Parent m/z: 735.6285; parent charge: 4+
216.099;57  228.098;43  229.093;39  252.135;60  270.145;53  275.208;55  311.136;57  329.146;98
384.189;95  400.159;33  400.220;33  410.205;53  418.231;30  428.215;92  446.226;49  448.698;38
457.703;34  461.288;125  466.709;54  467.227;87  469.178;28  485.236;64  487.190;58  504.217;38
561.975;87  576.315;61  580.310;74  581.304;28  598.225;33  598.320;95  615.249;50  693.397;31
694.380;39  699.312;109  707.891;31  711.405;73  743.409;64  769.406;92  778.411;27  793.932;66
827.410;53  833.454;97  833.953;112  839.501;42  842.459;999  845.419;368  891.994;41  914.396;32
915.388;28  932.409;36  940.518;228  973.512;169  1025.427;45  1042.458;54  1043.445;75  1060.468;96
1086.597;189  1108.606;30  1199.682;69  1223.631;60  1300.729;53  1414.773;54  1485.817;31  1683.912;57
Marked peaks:
216.099  int(SQ)
228.098  b3-H2O
229.093  int(NN)
252.135  int(PTA-H2O)
270.145  int(PTA)
275.208  y2
329.146  b4-H2O
384.189  int(PTAN)
400.159  int(NNGN)
400.220  int(ANTI)
418.231  a5
428.215  b5-H2O
446.226  b5
461.288  y3
485.236  int(PTANT)
561.975  y15^3+
576.315  y4
580.310  int(PVPTAN)
598.320  int(PTANTI)
699.312  int(PGDDWK)
707.891  y12^2+
743.409  y13^2+
793.932  y14^2+
827.410  y7-H2O
833.454  y15-H2O^2+
833.953  y15-NH3^2+
842.459  y15^2+
845.419  y7
891.994  y16^2+
914.396  b10-H2O
915.388  b10-NH3
932.409  b10
940.518  y17^2+
973.512  y8
1042.458  b11-H2O
1043.445  b11-NH3
1060.468  b11
1086.597  y9
1199.682  y10
1300.729  y11
1414.773  y12
1485.817  y13
1683.912  y15
Proposed peptides:
1. ASSTVNNGNSQPVPTANTIIKPGDDWKK [very high]
Elemental formula: C126H203N37O44 | Calculated monoisotopic mass: 2938.4785 Da | Precursor error: +2.2 ppm | Share of listed intensity explained: 81% | Backbone bonds with an ion: 16 of 27 | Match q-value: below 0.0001 | Neutral mass: 2938.485 Da

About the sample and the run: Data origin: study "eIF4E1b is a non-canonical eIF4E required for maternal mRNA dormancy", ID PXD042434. Sample organism: Danio rerio. Enzymatic digestion was performed using trypsin. The data were collected using HCD fragmentation.